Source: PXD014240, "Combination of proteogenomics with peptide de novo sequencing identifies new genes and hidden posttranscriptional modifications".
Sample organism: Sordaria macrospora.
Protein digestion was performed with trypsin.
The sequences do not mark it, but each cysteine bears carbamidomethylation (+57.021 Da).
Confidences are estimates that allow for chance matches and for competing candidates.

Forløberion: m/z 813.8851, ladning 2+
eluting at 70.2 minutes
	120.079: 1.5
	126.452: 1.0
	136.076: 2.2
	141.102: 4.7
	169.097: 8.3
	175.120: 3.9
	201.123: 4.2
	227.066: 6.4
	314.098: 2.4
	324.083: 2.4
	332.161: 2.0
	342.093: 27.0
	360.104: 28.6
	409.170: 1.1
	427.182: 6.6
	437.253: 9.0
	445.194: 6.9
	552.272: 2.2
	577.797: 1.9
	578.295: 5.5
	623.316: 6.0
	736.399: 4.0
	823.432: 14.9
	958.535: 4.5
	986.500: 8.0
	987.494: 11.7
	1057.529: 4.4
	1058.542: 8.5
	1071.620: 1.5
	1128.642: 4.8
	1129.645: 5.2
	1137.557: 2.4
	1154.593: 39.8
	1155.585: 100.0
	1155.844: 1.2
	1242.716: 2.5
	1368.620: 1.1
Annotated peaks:
imm Y: 136.076
int PA-CO: 141.102
int PA: 169.097
y1: 175.120
int SL: 201.123
b2-H2O: 227.066
int PAY: 332.161
b3-H2O: 342.093
b3: 360.104
y3: 437.253
y4: 552.272
y10^2: 577.797
y5: 623.316
y6: 736.399
y7: 823.432
y8: 986.500
y9: 1057.529
y10-NH3: 1137.557
y10: 1154.593
Best match: EDDIPAYSLADYVR (prob. 99%)
Modified residues: none; Precursor error: -1.0 ppm; From protein: Chromosome disjunction protein 3 (SMACR_02796, A0A8S9A0Y7); Taxon: Sordaria macrospora; Measured neutral mass: 1625.756 Da